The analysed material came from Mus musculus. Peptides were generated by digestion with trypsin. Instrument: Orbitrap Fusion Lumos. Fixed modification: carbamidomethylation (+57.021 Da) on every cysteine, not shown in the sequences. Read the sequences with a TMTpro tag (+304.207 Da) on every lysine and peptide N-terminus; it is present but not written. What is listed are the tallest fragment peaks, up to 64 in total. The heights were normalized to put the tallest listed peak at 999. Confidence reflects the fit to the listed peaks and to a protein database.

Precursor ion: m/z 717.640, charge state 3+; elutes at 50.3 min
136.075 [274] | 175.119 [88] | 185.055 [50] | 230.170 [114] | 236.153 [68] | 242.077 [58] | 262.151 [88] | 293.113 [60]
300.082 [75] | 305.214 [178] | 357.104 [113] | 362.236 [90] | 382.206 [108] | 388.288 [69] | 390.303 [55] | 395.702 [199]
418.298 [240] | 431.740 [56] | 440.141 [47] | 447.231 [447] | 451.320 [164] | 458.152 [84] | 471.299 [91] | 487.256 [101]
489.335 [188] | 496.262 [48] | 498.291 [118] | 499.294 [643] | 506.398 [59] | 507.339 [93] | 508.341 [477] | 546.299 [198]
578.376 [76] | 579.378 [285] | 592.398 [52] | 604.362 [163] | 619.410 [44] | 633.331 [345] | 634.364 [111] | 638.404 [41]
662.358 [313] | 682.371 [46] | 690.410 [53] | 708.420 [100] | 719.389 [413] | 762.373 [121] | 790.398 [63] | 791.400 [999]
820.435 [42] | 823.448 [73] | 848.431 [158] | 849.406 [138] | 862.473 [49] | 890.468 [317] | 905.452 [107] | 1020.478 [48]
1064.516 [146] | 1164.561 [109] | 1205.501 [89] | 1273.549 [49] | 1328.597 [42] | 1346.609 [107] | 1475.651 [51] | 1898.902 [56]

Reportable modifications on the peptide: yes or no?
Yes, it is modified: phosphorylation on S8.

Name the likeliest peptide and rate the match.
LADDEGDS[Phospho]DSESVGQSR (98%)

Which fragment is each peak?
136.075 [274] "?" | 175.119 [88] "y1+" | 185.055 [50] "?" | 230.170 [114] "?" | 236.153 [68] "?" | 242.077 [58] "?" | 262.151 [88] "y2+" | 293.113 [60] "?"
300.082 [75] "?" | 305.214 [178] "tag ion" | 357.104 [113] "?" | 362.236 [90] "?" | 382.206 [108] "?" | 388.288 [69] "?" | 390.303 [55] "a1+" | 395.702 [199] "?"
418.298 [240] "b1+" | 431.740 [56] "?" | 440.141 [47] "?" | 447.231 [447] "y4+" | 451.320 [164] "?" | 458.152 [84] "?" | 471.299 [91] "?" | 487.256 [101] "?"
489.335 [188] "b2+" | 496.262 [48] "?" | 498.291 [118] "?" | 499.294 [643] "?" | 506.398 [59] "?" | 507.339 [93] "?" | 508.341 [477] "?" | 546.299 [198] "y5+"
578.376 [76] "?" | 579.378 [285] "?" | 592.398 [52] "?" | 604.362 [163] "b3+" | 619.410 [44] "?" | 633.331 [345] "y6+" | 634.364 [111] "?" | 638.404 [41] "?"
662.358 [313] "?" | 682.371 [46] "?" | 690.410 [53] "?" | 708.420 [100] "?" | 719.389 [413] "b4+" | 762.373 [121] "y7+" | 790.398 [63] "?" | 791.400 [999] "?"
820.435 [42] "a5+" | 823.448 [73] "?" | 848.431 [158] "b5+" | 849.406 [138] "y8+" | 862.473 [49] "?" | 890.468 [317] "?" | 905.452 [107] "b6+" | 1020.478 [48] "b7+"
1064.516 [146] "?" | 1164.561 [109] "?" | 1205.501 [89] "y12-H3PO4+" | 1273.549 [49] "?" | 1328.597 [42] "?" | 1346.609 [107] "?" | 1475.651 [51] "?" | 1898.902 [56] "?"

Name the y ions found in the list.
y1, y2, y4, y5, y6, y7 and y8.